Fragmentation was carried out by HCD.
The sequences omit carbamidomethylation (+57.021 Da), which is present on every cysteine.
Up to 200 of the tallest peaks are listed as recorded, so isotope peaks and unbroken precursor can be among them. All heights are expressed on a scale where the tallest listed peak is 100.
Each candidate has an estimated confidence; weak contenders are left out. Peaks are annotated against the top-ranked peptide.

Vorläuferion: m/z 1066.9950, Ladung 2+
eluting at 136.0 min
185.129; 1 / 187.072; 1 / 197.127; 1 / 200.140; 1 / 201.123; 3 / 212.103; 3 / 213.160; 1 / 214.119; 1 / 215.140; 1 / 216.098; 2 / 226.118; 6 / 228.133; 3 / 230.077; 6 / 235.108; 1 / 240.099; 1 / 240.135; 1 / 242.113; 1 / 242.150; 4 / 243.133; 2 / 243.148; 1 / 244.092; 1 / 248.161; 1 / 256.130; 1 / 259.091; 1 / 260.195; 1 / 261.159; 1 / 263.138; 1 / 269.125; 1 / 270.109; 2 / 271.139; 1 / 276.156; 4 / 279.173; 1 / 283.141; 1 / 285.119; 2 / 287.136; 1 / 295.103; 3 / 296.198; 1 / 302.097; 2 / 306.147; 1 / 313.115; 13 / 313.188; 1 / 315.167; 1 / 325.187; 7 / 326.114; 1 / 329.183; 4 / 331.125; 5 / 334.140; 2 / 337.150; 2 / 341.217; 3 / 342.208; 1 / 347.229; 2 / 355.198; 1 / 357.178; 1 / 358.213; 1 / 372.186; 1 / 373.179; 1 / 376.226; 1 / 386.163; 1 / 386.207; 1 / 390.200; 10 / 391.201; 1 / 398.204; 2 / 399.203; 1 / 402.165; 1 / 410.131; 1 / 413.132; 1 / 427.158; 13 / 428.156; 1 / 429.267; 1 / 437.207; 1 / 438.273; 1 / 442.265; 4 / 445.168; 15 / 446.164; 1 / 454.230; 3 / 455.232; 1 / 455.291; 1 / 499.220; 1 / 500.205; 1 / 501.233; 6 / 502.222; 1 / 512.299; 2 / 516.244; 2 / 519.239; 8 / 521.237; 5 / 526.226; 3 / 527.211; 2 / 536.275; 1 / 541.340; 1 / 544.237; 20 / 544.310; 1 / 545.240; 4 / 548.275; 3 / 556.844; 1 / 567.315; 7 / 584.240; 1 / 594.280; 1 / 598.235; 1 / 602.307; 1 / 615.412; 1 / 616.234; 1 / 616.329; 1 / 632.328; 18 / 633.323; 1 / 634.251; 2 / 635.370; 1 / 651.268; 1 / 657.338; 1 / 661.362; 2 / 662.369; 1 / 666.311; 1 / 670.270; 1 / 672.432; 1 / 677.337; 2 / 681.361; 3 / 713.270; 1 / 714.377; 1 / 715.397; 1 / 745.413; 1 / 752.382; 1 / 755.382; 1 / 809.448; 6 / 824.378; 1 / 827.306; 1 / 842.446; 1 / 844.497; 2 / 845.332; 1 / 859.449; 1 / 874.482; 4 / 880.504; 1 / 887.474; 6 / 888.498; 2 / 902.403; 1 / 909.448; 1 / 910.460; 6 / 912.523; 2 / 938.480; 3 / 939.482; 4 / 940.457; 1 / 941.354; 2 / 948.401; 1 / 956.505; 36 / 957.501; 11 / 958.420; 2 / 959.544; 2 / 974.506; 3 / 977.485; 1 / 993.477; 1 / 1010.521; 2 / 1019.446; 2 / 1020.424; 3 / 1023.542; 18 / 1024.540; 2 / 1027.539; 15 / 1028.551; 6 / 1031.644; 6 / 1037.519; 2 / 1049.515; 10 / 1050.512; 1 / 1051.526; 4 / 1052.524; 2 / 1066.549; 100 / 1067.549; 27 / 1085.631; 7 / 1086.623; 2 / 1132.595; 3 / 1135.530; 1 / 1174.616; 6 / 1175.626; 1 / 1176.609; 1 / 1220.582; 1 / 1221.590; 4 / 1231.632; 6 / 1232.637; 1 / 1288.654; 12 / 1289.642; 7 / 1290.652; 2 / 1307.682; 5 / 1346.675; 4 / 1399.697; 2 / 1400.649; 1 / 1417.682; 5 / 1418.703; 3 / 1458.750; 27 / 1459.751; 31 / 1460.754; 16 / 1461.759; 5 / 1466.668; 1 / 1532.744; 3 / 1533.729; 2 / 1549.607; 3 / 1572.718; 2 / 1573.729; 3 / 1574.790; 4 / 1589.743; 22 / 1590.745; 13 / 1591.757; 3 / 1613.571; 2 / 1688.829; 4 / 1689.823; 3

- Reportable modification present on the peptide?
  Yes. Modification list: carbamylation on the N-terminus.

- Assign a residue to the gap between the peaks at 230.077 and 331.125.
  The gap comes to 101.048. The residue that fits is threonine (T), residue mass 101.048.

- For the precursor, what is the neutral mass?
  The expression (m/z − 1.00728) × 2 evaluates to 2131.975 Da.

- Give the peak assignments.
  276.156 y2 +KE, 390.200 y3 +N, 519.239 y4 +E, 632.328 y5 +L, 745.413 y6 +I, 859.449 y7 +N, 956.505 y8 +P, 1027.539 y9 +A, 1174.616 y10 +F, 1231.632 y11 +G, 616.329 y11²⁺, 1288.654 y12 +G, 1417.682 y13 +E, 1532.744 y14 +D, 1589.743 y15 +G, 1688.829 y16 +V, 230.077 b2 +[+43.0058]-DA, 331.125 b3 +T, 445.168 b4 +N, 544.237 b5 +V, 845.332 b8 +GDE, 993.477 b19²⁺, 372.186 y3-H2O, 501.233 y4-H2O, 502.222 y4-NH3, 939.482 y8-NH3, 1010.521 y9-NH3, 1399.697 y13-H2O, 1400.649 y13-NH3, 1572.718 y15-NH3, 313.115 b3-H2O, 427.158 b4-H2O, 526.226 b5-H2O, 527.211 b5-NH3, 584.240 b6-NH3, 827.306 b8-H2O, 941.354 b10-H2O, 516.244 a5, 187.072 internal-EG, 200.140 internal-NI-CO, 212.103 internal-PN, 214.119 internal-NV, 215.140 internal-LE-CO, 216.098 internal-TN, 228.133 internal-NI, 243.133 internal-LE, 243.148 internal-NK, 244.092 internal-EN, 269.125 internal-ATN-H2O, 271.139 internal-NVG, 283.141 internal-APN, 287.136 internal-ATN, 302.097 internal-GDE, 315.167 internal-TNV, 325.187 internal-PNI, 341.217 internal-NIL, 357.178 internal-LEN, 386.207 internal-ATNV, 438.273 internal-PNIL, 567.315 internal-PNILE, 681.361 internal-PNILEN, 391.201 y3+i, 545.240 b5+i, 957.501 y8+i, 1028.551 y9+i, 1175.626 y10+i, 1232.637 y11+i, 1573.729 y15-NH3+i, 1590.745 y15+i, 1591.757 y15+2i, 1689.823 y16+i

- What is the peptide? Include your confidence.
  [+43.0058]-DATNVGDEGGFAPNILENKE
How sure: very strong

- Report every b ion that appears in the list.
  b2, b3, b4, b5, b8 and b19.

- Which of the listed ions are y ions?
  y2, y3, y4, y5, y6, y7, y8, y9, y10, y11, y12, y13, y14, y15 and y16.

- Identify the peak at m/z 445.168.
  For m/z 445.168, the assignment is b4: the first 4 residues (DATN), charge 1+.

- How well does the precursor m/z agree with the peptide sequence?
  m/z (calc) = 1066.9902; error = +4.5 ppm.